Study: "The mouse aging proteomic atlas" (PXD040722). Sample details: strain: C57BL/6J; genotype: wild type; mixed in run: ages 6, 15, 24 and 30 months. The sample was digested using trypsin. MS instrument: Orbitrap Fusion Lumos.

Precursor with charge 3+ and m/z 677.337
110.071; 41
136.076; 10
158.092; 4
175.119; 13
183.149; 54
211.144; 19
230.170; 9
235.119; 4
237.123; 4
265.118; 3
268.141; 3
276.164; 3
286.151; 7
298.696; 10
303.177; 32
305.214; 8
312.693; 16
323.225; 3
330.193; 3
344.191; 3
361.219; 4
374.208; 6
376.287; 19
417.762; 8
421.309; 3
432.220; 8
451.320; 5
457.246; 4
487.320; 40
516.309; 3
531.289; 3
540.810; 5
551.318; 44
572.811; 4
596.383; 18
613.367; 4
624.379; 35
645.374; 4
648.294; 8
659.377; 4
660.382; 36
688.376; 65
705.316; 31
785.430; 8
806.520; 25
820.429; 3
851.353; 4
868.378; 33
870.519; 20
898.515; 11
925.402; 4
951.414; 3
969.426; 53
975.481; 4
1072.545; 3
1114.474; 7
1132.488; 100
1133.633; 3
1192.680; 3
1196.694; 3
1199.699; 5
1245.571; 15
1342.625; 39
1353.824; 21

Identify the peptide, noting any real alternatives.
#1 (+304.21)-VM(+15.99)HPIYTYGSEEQR, 0.99

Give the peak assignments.
175.12 -> y1 +R | 303.18 -> y2 +Q | 432.22 -> y3 +E | 648.29 -> y5 +SE | 705.32 -> y6 +G | 868.38 -> y7 +Y | 969.43 -> y8 +T | 1132.49 -> y9 +Y | 1245.57 -> y10 +I | 1342.63 -> y11 +P | 551.32 -> b2 +(+304.21)-VM(+15.99) | 688.38 -> b3 +H | 785.43 -> b4 +P | 898.52 -> b5 +I | 531.29 -> b6++ +Y | 158.09 -> y1-NH3 | 286.15 -> y2-NH3 | 851.35 -> y7-NH3 | 951.41 -> y8-H2O | 1114.47 -> y9-H2O | 487.32 -> b2-CH4SO | 624.38 -> b3-CH4SO | 572.81 -> b7-H2O++ | 376.29 -> a1 | 660.38 -> a3 | 870.52 -> a5 | 183.15 -> int PI-CO | 211.14 -> int PI | 235.12 -> int HP | 237.12 -> int YT-CO | 265.12 -> int YT | 374.21 -> int PIY | 110.07 -> H immonium | 136.08 -> Y immonium | 305.21 -> intact tag